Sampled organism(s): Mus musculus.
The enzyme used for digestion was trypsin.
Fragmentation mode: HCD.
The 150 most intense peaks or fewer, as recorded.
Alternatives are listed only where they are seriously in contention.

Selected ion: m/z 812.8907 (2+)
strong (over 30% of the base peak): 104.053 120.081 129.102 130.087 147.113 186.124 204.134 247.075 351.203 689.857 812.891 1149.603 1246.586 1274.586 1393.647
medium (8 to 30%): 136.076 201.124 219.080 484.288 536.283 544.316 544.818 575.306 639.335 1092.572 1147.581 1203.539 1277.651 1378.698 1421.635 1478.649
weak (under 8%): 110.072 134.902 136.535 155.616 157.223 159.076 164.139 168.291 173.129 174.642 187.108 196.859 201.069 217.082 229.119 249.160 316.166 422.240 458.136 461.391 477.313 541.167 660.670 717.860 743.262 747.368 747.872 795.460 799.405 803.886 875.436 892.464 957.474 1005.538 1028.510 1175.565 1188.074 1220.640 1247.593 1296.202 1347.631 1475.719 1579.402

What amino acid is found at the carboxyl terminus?
Lysine, written K.

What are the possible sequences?
MDTGAGSIREAGGAFGK
Assignment confidence: 0.99

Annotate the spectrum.
147.113 [y_1], 204.134 [y_2], 351.203 [y_3], 422.240 [y_4], 536.283 [y_6], 892.464 [y_9], 1005.538 [y_10], 1092.572 [y_11], 1149.603 [y_12], 575.306 [y_12^2], 1220.640 [y_13], 1277.651 [y_14], 639.335 [y_14^2], 1378.698 [y_15], 689.857 [y_15^2], 747.368 [y_16^2], 247.075 [b_2], 1203.539 [b_13], 1274.586 [b_14], 1421.635 [b_15], 1478.649 [b_16], 129.102 [y_1-18], 130.087 [y_1-17], 186.124 [y_2-18], 187.108 [y_2-17], 875.436 [y_9-17], 1475.719 [y_16-18], 219.080 [a_2], 1246.586 [a_14], 1393.647 [a_15], 803.886 [p-18^2], 812.891 [p^2], 159.076 [internal-TG], 173.129 [internal-SI-28], 201.124 [internal-SI], 217.082 [internal-DT], 104.053 [Imm-M], 120.081 [Imm-F], 747.872 [y_16^2 13C], 1247.593 [a_14 13C]

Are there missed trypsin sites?
1, namely after R9.